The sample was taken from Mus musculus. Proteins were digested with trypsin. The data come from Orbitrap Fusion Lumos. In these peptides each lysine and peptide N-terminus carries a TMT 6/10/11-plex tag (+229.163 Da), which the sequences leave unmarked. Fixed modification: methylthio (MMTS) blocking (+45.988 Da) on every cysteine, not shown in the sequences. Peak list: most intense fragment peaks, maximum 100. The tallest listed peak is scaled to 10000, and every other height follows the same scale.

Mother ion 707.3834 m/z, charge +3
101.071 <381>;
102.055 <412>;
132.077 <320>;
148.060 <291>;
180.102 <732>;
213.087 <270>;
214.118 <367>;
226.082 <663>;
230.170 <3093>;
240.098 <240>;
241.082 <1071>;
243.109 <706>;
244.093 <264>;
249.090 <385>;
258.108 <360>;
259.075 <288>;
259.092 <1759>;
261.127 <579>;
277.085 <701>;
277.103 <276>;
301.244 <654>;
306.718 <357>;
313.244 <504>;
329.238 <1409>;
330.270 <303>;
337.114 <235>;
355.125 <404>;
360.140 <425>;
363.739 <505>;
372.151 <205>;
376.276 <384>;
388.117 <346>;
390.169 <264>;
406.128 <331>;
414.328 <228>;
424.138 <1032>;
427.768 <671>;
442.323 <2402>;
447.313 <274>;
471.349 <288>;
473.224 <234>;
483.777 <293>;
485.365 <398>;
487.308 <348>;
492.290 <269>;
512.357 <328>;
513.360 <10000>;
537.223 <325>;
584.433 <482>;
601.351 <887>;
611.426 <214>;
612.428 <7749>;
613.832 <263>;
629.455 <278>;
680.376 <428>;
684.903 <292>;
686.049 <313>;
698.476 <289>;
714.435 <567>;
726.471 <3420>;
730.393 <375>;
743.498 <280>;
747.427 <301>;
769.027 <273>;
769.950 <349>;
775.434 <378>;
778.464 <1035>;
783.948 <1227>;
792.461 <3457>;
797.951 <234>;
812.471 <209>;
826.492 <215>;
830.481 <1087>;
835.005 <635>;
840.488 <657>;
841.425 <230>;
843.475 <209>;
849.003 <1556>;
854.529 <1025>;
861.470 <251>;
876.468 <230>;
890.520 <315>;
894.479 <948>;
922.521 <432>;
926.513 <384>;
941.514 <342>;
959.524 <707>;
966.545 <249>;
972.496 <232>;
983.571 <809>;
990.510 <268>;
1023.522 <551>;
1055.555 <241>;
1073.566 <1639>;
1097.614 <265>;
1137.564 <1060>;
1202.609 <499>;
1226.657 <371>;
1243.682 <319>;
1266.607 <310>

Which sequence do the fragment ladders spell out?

Since the precursor at m/z 707.3834 has charge 3+, its neutral mass is 2119.128 Da.

y series | from C-terminus | start H2O + H+ (19.018):
y1 148.060: +129.042 = E
y2 277.103: +129.043 = E
y3 424.138: +147.035 = M(+15.99)
y4 537.223: +113.085 = L/I
y5 894.479: +357.256 = K(+229.16)
y6 1023.522: +129.043 = E
y7 1137.564: +114.042 = N
y8 1266.607: +129.043 = E
Remainder from the last y ion to MH+: 853.53 = a gap that this step does not resolve

The b series is read from the N-terminus and starts from a proton (1.007):
b1 329.238: +328.231 = V with the terminal +229.16
b2 442.323: +113.085 = L/I
b3 513.360: +71.037 = A
b4 612.428: +99.068 = V
b5 726.471: +114.043 = N
b6 854.529: +128.058 = Q
b7 983.571: +129.042 = E
b8 1097.614: +114.043 = N
b9 1226.657: +129.043 = E

The matched peptide reads VLAVNQENEKLM(+15.99)EE and has a calculated mass of 2119.124 Da. Telling L from I takes more than these masses.

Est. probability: 99%
Peak identities: immonium Q 101.071, immonium E 102.055, y1 148.060, internal VN 214.118, internal EN-H2O 226.082, tag ion 230.170, internal QE-H2O 240.098, internal NQ 243.109, internal EN 244.093, internal M(+15.99)E-CO 249.090, internal QE 258.108, internal M(+15.99)E-H2O 259.075, y2-H2O 259.092, internal LM(+15.99) 261.127, internal M(+15.99)E 277.085, y2 277.103, a1 301.244, b1 329.238, y3-CH4SO 360.140, internal NQE 372.151, internal LM(+15.99)E 390.169, y3-H2O 406.128, a2 414.328, y3 424.138, b2 442.323, internal KL 471.349, y4-CH4SO 473.224, a3 485.365, internal EK 487.308, b3 513.360, y4 537.223, a4 584.433, internal NEK 601.351, b4 612.428, p-CH4SO+++ 686.049, a5 698.476, internal NEKL 714.435, b5 726.471, internal ENEK 730.393, internal EKLM(+15.99) 747.427, b10-NH3++ 783.948, b10++ 792.461, y5-CH4SO 830.481, b11-NH3++ 840.488, b11++ 849.003, b6 854.529, y5-H2O 876.468, y5 894.479, b12++ 922.521, y6-CH4SO 959.524, b7-NH3 966.545, b7 983.571, y6 1023.522, y7-CH4SO 1073.566, b8 1097.614, y7 1137.564, y8-CH4SO 1202.609, b9 1226.657, y8 1266.607